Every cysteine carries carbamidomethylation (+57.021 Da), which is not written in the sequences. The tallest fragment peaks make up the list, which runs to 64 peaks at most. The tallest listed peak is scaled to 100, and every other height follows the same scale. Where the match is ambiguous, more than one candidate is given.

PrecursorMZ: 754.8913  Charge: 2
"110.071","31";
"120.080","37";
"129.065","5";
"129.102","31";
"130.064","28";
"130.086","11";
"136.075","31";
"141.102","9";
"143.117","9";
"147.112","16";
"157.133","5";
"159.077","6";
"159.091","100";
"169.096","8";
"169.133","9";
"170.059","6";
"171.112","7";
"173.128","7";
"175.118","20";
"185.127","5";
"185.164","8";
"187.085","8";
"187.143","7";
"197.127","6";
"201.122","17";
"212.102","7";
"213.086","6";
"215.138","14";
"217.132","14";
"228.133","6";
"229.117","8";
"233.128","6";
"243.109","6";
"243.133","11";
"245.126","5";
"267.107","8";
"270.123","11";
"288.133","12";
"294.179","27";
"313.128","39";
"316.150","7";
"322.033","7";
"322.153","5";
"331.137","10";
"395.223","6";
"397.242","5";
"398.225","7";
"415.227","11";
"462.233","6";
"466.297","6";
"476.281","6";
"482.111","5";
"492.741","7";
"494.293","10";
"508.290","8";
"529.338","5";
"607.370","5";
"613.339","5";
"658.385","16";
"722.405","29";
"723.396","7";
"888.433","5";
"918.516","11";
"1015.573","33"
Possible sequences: {"(+43.01)-TWYPPVTVIDFK": "probable"}
PTMs: carbamylation on the N-terminus
Theoretical neutral mass: 1507.7711 Da
Precursor error: -2.0 ppm
Intensity explained: 54%
Bond coverage: 6 of 11
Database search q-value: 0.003
Protein's organism: Nitrospira moscoviensis
Neutral mass: 1507.768 Da
Order taken from the database: T1-W2, P5-V6, T7-D10
Assigned peaks: 120.080 [imm(F)], 129.102 [y(1)-18], 130.086 [y(1)-17], 136.075 [imm(Y)], 147.112 [y(1)], 159.091 [imm(W)], 169.133 [PV-28 internal], 173.128 [VT-28 internal], 197.127 [PV internal], 201.122 [VT internal], 229.117 [ID internal], 294.179 [y(2)], 313.128 [b(2)-18], 331.137 [b(2)], 395.223 [PPVT internal], 397.242 [PVTV internal], 494.293 [PPVTV internal], 508.290 [y(9)^2], 722.405 [y(6)], 918.516 [y(8)], 1015.573 [y(9)]

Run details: Derived from Nitrospira moscoviensis. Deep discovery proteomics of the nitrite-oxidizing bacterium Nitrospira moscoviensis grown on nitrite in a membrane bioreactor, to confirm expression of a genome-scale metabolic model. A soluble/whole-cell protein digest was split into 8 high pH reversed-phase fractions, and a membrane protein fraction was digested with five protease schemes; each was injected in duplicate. Recorded for this sample: run type: fraction series; strain: M-1; genome: NZ_CP011801.1; material: cells; medium: NOB mineral salts medium with nitrite; setting: membrane bioreactor, steady state; extract: soluble protein fraction, high pH reversed-phase fractionated; fraction: high pH fraction 6. Proteolysis was carried out with trypsin. Instrument for these spectra: Q Exactive.